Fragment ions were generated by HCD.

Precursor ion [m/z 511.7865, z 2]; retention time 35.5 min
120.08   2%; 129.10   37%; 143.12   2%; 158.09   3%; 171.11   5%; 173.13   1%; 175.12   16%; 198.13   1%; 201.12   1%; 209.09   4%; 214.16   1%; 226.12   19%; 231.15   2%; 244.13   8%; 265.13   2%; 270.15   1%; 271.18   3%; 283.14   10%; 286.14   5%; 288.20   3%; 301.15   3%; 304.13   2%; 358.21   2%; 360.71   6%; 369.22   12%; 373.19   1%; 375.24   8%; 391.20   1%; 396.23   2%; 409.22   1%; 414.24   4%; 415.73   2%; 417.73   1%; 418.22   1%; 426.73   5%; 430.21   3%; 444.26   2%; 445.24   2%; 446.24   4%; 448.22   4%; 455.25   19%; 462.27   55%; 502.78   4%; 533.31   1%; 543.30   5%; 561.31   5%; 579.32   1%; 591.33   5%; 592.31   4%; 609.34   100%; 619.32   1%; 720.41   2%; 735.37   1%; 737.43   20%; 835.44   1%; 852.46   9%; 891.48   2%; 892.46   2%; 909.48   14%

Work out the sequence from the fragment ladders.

Precursor neutral mass is 1021.558 Da (m/z 511.7865, charge state 2+).

In the y series, reading runs from the C-terminus and begins at water plus a proton (19.018):
y1 175.12: +156.10 = R
y2 288.20: +113.08 = L/I
y3 375.24: +87.04 = S
y4 462.27: +87.03 = S
y5 609.34: +147.07 = F
y6 737.43: +128.09 = K
y7 852.46: +115.03 = D
y8 909.48: +57.02 = G
MH+ exceeds the last y ion by 113.09, corresponding to L/I

The b series is read from the N-terminus and starts from a proton (1.007):
b2 171.11: +170.10 = possibly A + V, or G + L/I (order not shown)
b3 286.14: +115.03 = D
b4 414.24: +128.10 = K
b5 561.31: +147.07 = F
b7 735.37: +174.06 = a mass that would fit S + S
Interval from the last b ion to the full peptide (MH+ less H2O): 269.19 = possibly L/I + R (order not shown)

The spectrum matches LGDKFSSLR, whose calculated mass is 1021.556 Da. These steps cannot tell L from I.

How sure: 99%
Marked peaks: 609.34 (y5), 462.27 (y4), 737.43 (y6), 455.25 (y8^2), 175.12 (y1), 909.48 (y8), 369.22 (y6^2), 852.46 (y7), 244.13 (DK internal), 375.24 (y3), 360.71 (y6-NH3^2), 561.31 (b5), 543.30 (b5-H2O), 171.11 (b2), 426.73 (y7^2), 286.14 (b3), 591.33 (y5-H2O), 446.24 (y8-H2O^2), 592.31 (y5-NH3), 502.78 (parent-H2O^2), 448.22 (GDKF internal), 414.24 (b4), 158.09 (y1-NH3), 301.15 (GDK internal), 271.18 (y2-NH3), 288.20 (y2), 120.08 (immonium F), 444.26 (y4-H2O), 892.46 (y8-NH3), 143.12 (a2), 396.23 (b4-H2O), 445.24 (y4-NH3), 720.41 (y6-NH3), 358.21 (y3-NH3), 891.48 (y8-H2O), 391.20 (DKF internal), 533.31 (a5), 418.22 (y7-NH3^2), 735.37 (b7), 835.44 (y7-NH3), 417.73 (y7-H2O^2), 201.12 (SL internal), 173.13 (SL-CO internal)